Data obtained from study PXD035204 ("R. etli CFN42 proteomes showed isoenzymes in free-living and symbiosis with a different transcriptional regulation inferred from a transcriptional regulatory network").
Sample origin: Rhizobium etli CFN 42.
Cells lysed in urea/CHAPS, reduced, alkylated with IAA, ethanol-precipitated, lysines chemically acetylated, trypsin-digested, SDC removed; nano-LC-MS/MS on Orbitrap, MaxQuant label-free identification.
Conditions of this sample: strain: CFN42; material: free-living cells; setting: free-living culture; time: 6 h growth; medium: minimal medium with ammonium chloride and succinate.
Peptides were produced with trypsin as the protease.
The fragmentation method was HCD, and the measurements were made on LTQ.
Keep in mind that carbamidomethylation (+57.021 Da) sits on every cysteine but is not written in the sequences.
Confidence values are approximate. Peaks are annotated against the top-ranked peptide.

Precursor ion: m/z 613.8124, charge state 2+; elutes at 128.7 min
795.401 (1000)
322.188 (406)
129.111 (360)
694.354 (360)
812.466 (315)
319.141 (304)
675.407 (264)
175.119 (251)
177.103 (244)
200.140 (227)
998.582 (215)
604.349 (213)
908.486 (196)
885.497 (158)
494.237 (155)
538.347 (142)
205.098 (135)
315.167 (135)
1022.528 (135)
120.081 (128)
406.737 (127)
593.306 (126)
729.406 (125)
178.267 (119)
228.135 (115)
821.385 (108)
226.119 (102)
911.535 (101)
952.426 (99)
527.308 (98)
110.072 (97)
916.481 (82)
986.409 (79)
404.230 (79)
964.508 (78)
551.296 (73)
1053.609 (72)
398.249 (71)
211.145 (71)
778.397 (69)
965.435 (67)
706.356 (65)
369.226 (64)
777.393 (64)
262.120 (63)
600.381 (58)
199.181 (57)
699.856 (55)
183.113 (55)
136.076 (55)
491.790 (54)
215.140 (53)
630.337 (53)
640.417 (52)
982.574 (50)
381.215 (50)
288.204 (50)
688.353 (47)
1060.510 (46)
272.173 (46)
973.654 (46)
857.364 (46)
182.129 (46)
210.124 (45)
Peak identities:
mz,ion
175.12,y1 +R
322.19,y2 +F
494.24,y4 +GD
593.31,y5 +V
694.35,y6 +T
795.40,y7 +T
908.49,y8 +I
1022.53,y9 +N
205.10,b2 +GF
319.14,b3 +N
777.39,y7-H2O
177.10,a2
200.14,int NI-CO
215.14,int IT
228.14,int NI
262.12,int FN
120.08,Imm-F
Best hit: GFNITTVGDFR (prob. 99%)
Modifications: none
Formula: C55H83N15O17
Calculated monoisotopic mass: 1225.6091 Da
Precursor error: +0.9 ppm
Bond coverage: 8 of 10
Precursor neutral mass: 1225.610 Da